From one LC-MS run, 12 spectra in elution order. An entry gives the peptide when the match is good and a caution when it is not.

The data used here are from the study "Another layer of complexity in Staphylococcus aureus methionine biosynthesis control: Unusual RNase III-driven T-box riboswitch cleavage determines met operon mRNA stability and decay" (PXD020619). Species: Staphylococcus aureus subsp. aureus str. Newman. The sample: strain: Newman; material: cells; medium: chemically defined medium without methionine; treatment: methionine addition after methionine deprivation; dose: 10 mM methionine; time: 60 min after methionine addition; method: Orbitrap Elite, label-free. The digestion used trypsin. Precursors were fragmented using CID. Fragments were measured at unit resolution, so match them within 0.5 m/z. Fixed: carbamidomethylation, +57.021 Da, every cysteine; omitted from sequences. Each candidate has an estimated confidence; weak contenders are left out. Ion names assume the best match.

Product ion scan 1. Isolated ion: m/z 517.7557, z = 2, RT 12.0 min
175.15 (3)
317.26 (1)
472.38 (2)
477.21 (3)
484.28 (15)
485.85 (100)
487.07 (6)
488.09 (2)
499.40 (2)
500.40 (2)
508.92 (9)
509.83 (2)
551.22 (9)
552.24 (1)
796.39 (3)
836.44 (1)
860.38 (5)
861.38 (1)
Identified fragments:
y1	175.15
y4	551.22
b4	484.28
precursor-H2O^2+	508.92
y4 iso1	552.24
Sequence: RVLDM[Oxidation]NDR
Confidence: probable, 90%
Monoisotopic mass: 1033.4975 Da | Matched intensity: 22% | Organism: Staphylococcus aureus

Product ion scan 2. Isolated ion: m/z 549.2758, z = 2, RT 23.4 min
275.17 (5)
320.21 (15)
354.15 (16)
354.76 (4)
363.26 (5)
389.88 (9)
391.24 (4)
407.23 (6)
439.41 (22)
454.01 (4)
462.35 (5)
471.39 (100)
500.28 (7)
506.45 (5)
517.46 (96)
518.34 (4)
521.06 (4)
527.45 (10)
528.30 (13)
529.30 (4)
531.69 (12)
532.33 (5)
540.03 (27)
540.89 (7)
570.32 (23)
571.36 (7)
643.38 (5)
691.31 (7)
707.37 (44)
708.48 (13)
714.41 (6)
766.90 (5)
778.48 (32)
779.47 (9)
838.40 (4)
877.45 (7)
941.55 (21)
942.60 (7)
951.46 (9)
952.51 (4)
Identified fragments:
y3	407.23
y4	570.32
y5	707.37
y5^2+	354.15
y6	778.48
y6^2+	389.88
y7	941.55
y7^2+	471.39
b3	320.21
b4	391.24
b5	528.30
b6	691.31
b7	838.40
b8	951.46
a4	363.26
a5	500.28
b5 iso1	529.30
y4 iso1	571.36
y5 iso1	708.48
y6 iso1	779.47
y7 iso1	942.60
b8 iso1	952.51
Sequence: GVYAHYM[Oxidation]LK
Confidence: secure, 99%
Monoisotopic mass: 1096.5376 Da | Matched intensity: 61% | Organism: Staphylococcus aureus

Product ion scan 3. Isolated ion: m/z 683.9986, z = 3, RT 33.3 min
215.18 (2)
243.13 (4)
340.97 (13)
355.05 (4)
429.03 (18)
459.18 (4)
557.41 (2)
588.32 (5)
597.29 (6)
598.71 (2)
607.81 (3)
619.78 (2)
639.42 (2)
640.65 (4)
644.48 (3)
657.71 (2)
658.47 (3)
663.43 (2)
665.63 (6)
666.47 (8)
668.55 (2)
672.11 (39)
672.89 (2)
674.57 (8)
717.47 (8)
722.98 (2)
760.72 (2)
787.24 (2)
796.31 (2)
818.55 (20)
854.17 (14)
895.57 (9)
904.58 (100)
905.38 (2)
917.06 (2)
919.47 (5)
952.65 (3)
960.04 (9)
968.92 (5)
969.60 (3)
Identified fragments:
y4	459.18
y5	588.32
y6	717.47
y8	919.47
y15^2+	854.17
y16^2+	904.58
y17^2+	968.92
b2	243.13
b14^2+	796.31
b17^2+	952.65
y16-H2O^2+	895.57
y17-H2O^2+	960.04
b11-H2O^2+	607.81
a2	215.18
y7 or y14^2+	818.55
Sequence: IETADEKTNETTEEIQAK
Confidence: secure, 99%
Monoisotopic mass: 2048.9750 Da | Matched intensity: 57% | Organism: Staphylococcus aureus

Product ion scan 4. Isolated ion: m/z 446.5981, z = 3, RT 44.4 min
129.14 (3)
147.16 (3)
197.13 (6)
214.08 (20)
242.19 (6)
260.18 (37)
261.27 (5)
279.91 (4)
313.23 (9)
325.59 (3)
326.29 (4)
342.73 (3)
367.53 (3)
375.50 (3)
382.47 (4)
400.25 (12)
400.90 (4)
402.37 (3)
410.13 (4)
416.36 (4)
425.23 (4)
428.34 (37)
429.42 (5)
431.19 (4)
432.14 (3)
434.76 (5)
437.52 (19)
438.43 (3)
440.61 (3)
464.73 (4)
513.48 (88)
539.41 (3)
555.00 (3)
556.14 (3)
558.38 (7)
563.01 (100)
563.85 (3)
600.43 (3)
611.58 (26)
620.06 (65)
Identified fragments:
y1	147.16
y5	558.38
y7^2+	400.25
y8^2+	464.73
y9^2+	513.48
y10^2+	563.01
y11^2+	620.06
b2	214.08
b3	313.23
b4	410.13
b5	539.41
y1-H2O	129.14
b2-NH3	197.13
Sequence: VNVPELKPVQSK
Confidence: secure, 99%
Monoisotopic mass: 1336.7715 Da | Matched intensity: 61% | Organism: Staphylococcus aureus

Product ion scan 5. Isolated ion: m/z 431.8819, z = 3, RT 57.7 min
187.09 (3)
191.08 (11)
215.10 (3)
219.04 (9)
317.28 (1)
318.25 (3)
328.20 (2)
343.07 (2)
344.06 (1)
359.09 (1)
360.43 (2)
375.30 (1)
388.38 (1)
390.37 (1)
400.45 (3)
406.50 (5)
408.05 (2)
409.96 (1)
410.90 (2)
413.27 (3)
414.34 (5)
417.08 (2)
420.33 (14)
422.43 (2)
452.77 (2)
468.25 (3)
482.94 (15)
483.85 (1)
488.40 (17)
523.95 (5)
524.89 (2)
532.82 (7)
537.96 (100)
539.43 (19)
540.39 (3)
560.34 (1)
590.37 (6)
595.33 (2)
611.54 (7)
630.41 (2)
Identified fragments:
y7^2+	410.90
y8^2+	468.25
y9^2+	532.82
y10^2+	590.37
Sequence: NDEDALFDKVK
Confidence: probable, 90%
Monoisotopic mass: 1292.6248 Da | Matched intensity: 6% | Organism: Staphylococcus aureus

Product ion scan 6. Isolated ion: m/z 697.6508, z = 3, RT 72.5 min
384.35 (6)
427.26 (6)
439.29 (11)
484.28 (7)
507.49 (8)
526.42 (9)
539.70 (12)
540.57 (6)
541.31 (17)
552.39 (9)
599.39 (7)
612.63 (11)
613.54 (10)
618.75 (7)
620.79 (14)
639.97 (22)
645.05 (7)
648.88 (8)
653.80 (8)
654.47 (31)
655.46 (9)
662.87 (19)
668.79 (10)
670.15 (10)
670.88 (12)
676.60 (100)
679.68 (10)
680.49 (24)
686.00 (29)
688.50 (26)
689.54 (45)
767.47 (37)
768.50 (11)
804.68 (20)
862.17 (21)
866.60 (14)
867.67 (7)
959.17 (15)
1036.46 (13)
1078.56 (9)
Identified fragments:
y3	427.26
y5	654.47
y6	767.47
y6^2+	384.35
y7	866.60
y8^2+	507.49
y13^2+	804.68
y14^2+	862.17
y17^3+	668.79
b5	484.28
b7	688.50
b10	1078.56
b10^2+	539.70
b12^2+	662.87
y4 or b6	541.31
y16^3+ or b17^3+	639.97
y16^2+ or b17^2+	959.17
y5 iso1	655.46
y6 iso1	768.50
y7 iso1	867.67
Sequence: SSGHDGFM[Oxidation]QDFVLLNHDR
Confidence: secure, 99%
Monoisotopic mass: 2089.9276 Da | Matched intensity: 47% | Organism: Staphylococcus aureus

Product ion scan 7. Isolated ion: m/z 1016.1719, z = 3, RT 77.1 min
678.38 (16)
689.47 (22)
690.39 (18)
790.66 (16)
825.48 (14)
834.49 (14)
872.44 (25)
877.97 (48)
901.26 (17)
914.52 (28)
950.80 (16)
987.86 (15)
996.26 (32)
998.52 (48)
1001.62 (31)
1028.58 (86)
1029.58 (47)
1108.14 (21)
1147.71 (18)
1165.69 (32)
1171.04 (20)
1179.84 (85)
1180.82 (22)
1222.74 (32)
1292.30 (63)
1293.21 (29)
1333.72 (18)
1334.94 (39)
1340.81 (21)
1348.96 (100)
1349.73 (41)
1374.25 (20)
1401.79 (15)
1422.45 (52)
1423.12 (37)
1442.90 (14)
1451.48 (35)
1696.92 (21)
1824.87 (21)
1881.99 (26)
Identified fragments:
y6	689.47
y9	1028.58
y10	1165.69
y11	1222.74
y15^2+	825.48
y17^2+	950.80
y23^3+	877.97
y25^2+	1423.12
b6	678.38
b7	834.49
b15	1696.92
b16	1824.87
b17	1881.99
b21^2+	1179.84
b23^2+	1292.30
b24^2+	1348.96
b25^2+	1422.45
y12-NH3	1333.72
b14-H2O^2+ or y21^3+	790.66
b8-NH3 or y8-NH3	914.52
y10-H2O or b10	1147.71
b21-H2O^2+ or b21-NH3^2+	1171.04
y9 iso1	1029.58
Sequence: NSVDYVRPSESYISVQGHPQNPQIFGK
Confidence: secure, 99%
Monoisotopic mass: 3045.4944 Da | Matched intensity: 65% | Organism: Staphylococcus aureus

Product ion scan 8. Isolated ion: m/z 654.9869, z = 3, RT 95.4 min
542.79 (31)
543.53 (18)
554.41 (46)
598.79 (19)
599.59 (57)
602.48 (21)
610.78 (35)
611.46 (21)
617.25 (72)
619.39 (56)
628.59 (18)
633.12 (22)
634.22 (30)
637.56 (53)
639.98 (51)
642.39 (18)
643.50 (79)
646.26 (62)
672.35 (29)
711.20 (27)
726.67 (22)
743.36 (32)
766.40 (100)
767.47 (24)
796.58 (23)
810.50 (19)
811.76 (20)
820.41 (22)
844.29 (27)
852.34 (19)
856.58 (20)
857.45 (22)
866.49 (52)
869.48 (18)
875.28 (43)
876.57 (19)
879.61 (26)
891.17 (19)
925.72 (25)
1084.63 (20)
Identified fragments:
y5	619.39
y6	766.40
y7	879.61
y9^2+	554.41
y10^2+	610.78
y11^2+	646.26
y12^2+	711.20
y14^2+	810.50
y15^2+	875.28
b6	672.35
b7	743.36
b8	856.58
b10	1084.63
b10^2+	542.79
b11^2+	599.59
y6 iso1	767.47
Sequence: TIEQAEALNNIM[Oxidation]SELDR
Confidence: secure, 99%
Monoisotopic mass: 1961.9364 Da | Matched intensity: 47% | Organism: Staphylococcus aureus

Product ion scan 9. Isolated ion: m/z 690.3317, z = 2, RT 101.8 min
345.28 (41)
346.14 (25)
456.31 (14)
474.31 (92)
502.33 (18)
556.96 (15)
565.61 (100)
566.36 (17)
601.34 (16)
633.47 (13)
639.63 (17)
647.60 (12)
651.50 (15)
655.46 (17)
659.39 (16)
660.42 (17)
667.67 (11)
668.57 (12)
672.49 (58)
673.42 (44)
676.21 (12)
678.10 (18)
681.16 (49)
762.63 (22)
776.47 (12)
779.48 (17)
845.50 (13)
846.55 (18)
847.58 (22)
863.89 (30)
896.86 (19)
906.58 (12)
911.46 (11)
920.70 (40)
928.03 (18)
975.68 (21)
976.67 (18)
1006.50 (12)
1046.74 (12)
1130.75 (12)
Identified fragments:
y5	651.50
y6	779.48
b4	502.33
b5	601.34
a4	474.31
b8 or y8	1006.50
precursor-H2O^2+	681.16
Sequence: [Gln->pyro-Glu]-QFDQVQNYINK
Confidence: probable, 90%
Monoisotopic mass: 1378.6517 Da | Matched intensity: 23% | Organism: Staphylococcus aureus

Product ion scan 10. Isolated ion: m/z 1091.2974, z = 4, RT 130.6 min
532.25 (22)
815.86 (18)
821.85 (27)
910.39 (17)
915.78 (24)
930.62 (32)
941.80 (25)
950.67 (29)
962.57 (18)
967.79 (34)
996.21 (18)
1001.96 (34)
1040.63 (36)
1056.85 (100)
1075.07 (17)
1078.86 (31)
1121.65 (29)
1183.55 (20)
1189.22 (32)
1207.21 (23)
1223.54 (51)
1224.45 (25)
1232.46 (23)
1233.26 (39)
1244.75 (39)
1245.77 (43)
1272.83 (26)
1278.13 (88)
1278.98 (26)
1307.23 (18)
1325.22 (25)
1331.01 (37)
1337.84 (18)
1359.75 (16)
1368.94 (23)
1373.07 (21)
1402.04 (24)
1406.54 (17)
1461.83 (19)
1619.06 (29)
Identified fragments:
y5	532.25
y9	930.62
y12	1244.75
y13	1359.75
y16	1619.06
y19^2+	950.67
y28^2+	1461.83
b17^2+	1075.07
b21^2+	1232.46
b21^3+	821.85
b24^2+	1373.07
b24^3+	915.78
b28^3+	1040.63
b30^3+	1121.65
b32^3+	1183.55
b33^3+	1207.21
b35^3+	1278.13
b27^3+ or y10	1001.96
b29^3+ or y22^2+	1078.86
Sequence: RPSEEELQDLKDRYEFIGGLSPLAGTTDDQADALVSALNK
Confidence: probable, 90%
Monoisotopic mass: 4361.1663 Da | Matched intensity: 47% | Organism: Staphylococcus aureus

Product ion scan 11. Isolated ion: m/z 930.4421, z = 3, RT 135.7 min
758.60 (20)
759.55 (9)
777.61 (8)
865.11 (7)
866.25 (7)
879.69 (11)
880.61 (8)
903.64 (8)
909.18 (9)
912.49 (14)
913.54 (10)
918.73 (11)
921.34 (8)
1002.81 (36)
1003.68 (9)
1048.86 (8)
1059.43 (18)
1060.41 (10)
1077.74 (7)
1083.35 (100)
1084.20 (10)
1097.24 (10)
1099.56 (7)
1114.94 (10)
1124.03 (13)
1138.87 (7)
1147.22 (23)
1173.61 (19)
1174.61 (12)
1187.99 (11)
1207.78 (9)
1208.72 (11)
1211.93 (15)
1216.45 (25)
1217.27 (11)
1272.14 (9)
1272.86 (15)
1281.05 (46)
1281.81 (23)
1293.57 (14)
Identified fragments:
y6	758.60
y10	1173.61
y11	1272.86
y15^2+	879.69
y17^2+	1002.81
y19^2+	1124.03
y20^2+	1187.99
y21^2+	1216.45
y22^2+	1281.05
y8-H2O	912.49
y18^2+ or y9	1059.43
y6 iso1	759.55
y8-H2O iso1	913.54
y10 iso1	1174.61
Sequence: VEEGQEIFVEKLDVNEGDTFTFDK selected as M+1
Confidence: favoured, 80%

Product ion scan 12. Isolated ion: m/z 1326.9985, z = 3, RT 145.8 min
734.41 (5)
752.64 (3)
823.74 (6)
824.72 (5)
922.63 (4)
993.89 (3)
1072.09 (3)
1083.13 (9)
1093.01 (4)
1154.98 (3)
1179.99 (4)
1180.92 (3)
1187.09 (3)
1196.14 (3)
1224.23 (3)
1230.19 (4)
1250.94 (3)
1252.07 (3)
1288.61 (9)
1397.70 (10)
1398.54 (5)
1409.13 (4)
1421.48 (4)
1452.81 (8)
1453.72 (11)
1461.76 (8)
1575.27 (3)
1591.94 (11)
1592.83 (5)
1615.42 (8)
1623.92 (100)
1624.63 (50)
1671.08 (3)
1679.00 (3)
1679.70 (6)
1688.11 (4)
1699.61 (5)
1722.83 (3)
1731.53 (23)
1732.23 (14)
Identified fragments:
y7	752.64
y8	823.74
y9	922.63
y12	1179.99
y13	1250.94
y15	1409.13
y20^2+	993.89
y26^2+	1288.61
y28^2+	1397.70
y31^2+	1575.27
b6	734.41
b33^2+	1699.61
y12 iso1	1180.92
Sequence: YELISQPNIQFAGQM[Oxidation]TGVEGYVESAASGLVAGINLAHK
Confidence: probable, 90%
Monoisotopic mass: 3977.9833 Da | Matched intensity: 16% | Organism: Staphylococcus aureus